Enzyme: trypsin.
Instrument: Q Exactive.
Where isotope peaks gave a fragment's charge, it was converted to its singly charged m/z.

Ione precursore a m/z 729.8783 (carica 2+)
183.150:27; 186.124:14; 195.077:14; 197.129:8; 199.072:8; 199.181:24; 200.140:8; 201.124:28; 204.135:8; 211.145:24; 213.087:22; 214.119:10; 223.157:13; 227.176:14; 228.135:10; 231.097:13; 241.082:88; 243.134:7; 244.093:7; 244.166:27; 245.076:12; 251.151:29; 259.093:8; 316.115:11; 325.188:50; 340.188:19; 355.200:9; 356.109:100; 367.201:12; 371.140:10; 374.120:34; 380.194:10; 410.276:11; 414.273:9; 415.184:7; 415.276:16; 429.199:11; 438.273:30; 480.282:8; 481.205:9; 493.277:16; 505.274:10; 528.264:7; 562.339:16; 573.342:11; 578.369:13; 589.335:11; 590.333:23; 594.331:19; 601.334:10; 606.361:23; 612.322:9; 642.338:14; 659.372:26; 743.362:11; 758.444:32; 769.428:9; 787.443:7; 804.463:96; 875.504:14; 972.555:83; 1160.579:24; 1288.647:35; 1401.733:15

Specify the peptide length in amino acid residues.
The peptide has 13 residues.

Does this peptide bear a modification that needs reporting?
None.

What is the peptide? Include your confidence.
EEDIPAPLNLYGK
Posterior probability: 0.99
Other candidates: none close

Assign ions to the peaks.
ion	m/z
y2-H2O	186.124
y2	204.135
a2	231.097
b2-H2O	241.082
b2	259.093
PLN internal	325.188
b3-H2O	356.109
y3	367.201
b3	374.120
PLNL internal	438.273
y4	480.282
PAPLN internal	493.277
y5	594.331
PLNLY internal	601.334
PAPLNL internal	606.361
y7-NH3	787.443
y7	804.463
y8	875.504
y9	972.555

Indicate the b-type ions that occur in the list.
b2 and b3.

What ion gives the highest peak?
m/z 356.109 is assigned as b3-H2O, that is, the first 3 residues (EED), charge 1+ after loss of water.

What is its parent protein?
Methionine adenosyltransferase 2 subunit beta (MAT2B, Q9NZL9), residues 149 to 161.

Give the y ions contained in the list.
y2, y3, y4, y5, y7, y8 and y9.